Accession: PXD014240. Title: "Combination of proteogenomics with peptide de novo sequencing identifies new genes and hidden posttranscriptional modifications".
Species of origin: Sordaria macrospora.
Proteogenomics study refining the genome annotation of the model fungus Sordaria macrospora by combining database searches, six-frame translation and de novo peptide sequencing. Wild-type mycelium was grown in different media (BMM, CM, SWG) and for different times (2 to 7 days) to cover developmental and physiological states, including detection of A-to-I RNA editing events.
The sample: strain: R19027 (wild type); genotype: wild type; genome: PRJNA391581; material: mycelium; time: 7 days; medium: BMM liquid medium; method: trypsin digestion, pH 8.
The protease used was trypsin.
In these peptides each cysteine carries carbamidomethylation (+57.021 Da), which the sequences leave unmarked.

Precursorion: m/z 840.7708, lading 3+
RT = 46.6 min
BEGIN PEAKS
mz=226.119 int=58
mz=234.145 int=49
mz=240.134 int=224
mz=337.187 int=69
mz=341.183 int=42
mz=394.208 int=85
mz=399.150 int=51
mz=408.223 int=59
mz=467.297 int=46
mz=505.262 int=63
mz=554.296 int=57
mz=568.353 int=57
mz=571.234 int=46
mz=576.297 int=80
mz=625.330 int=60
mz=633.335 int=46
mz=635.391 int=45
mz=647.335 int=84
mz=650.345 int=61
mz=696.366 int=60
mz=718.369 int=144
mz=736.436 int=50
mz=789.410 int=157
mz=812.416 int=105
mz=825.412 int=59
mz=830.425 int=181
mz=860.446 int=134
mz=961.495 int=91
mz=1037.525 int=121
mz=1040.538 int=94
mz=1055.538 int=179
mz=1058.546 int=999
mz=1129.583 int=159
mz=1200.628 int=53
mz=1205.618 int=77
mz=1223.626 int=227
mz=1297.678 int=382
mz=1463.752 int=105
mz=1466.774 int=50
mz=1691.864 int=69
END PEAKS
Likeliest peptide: ETDAATKLPGAPAPAAPTAAAAAAAESK
Match confidence: 99%
Alternative assignments: -
Modifications: none
Formula: C108H178N30O39
Theoretical neutral mass: 2519.2867 Da
Share of listed intensity explained: 85%
Source protein: Uncharacterized protein (SMACR_04572, A0A8S9A1E0)
Location: 86-113
Protein's organism: Sordaria macrospora
Measured neutral mass: 2519.291 Da
Order not fixed by the main ion series: E1-L8, P9-A11, P12-A13, A24-E26, S27-K28
Identified fragments: {"y2": 234.145, "y5": 505.262, "y6": 576.297, "y7": 647.335, "y8": 718.369, "y9": 789.410, "y10": 860.446, "y11": 961.495, "y12": 1058.546, "y13": 1129.583, "y14": 1200.628, "y15": 1297.678, "b8": 830.425, "b11": 1055.538, "b13": 1223.626, "b15 2+": 696.366, "y12-H2O": 1040.538, "b4-H2O": 399.150, "b6-H2O": 571.234, "b8-H2O": 812.416, "b11-H2O": 1037.525, "b13-H2O": 1205.618, "int(PGA)": 226.119, "int(APA)": 240.134, "int(APAP)": 337.187, "int(AAPT)": 341.183, "int(PGAPA)": 394.208, "int(PAPAA)": 408.223}